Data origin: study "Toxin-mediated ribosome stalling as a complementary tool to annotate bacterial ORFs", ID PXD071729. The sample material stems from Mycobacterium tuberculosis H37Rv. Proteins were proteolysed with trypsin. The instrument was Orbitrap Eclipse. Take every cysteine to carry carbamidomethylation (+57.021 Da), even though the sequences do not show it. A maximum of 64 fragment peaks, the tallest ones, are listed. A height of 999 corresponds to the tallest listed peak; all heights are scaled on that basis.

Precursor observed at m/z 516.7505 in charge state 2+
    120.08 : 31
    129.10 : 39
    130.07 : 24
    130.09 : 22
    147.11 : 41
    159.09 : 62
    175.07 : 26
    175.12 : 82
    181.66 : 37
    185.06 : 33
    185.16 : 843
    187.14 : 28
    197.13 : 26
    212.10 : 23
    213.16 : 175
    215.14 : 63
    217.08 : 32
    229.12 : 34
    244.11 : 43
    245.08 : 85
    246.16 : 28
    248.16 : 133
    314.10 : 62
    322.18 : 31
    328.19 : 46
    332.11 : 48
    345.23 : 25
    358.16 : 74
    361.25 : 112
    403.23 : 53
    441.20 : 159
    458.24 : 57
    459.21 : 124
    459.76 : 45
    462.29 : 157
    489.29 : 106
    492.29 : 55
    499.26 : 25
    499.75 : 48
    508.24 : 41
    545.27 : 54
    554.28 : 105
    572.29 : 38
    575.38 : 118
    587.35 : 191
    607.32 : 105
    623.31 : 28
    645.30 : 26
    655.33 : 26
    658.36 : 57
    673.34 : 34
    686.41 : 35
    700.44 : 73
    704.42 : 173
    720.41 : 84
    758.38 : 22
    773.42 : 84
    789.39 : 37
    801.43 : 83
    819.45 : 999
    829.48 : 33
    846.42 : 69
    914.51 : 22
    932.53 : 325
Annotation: y1 = 175.12, y4 = 458.24, y5 = 545.27, y6 = 658.36, y7 = 789.39, y8 = 846.42, b2 = 244.11, precursor-NH3++ = 508.24, imm W = 159.09
Best match: WGMLSPEGR
P(correct): 90%
Next best: n/a
Modifications: none
Chemical formula: C45H69N13O13S
Error: +0.6 ppm
Bonds covered: 6 of 8
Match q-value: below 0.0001
Source protein: Phenolphthiocerol/phthiocerol polyketide synthase subunit C (ppsC, P96202)
Organism: Mycobacterium tuberculosis
Observed mass: 1031.486 Da
Likely co-fragmented peptide: VLDELTLTK, charge 2, m/z 516.30; its peaks: y1 = 147.11, b2 = 213.16, y2 = 248.16, b3 = 328.19, y3 = 361.25, y4 = 462.29, y5 = 575.38, y6 = 704.42, y7 = 819.45, y8 = 932.53